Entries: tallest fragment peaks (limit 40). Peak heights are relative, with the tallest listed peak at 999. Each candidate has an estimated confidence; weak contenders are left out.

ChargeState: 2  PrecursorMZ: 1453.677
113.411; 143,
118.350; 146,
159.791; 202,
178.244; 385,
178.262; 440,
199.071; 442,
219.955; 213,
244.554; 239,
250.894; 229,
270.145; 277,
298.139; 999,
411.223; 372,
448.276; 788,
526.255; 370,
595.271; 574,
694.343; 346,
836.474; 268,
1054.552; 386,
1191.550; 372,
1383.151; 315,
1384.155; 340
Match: [Delta:H(2)C(2)]-DGVLDSVTDQDSKDSTYSMSSTLSLTK, probability 40%; or something unlisted, probability 60%
Neutral mass: 2905.339 Da
Annotated peaks:
m/z 448.276: y4
m/z 836.474: y8
m/z 1054.552: y10
m/z 1383.151: y26++
m/z 199.071: b2
m/z 298.139: b3
m/z 411.223: b4
m/z 526.255: b5
m/z 595.271: b6-H2O
m/z 694.343: b7-H2O
m/z 270.145: a3

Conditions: Sample conditions: organism: Saccharomyces cerevisiae. Digestion: trypsin. Which fragmentation method? HCD.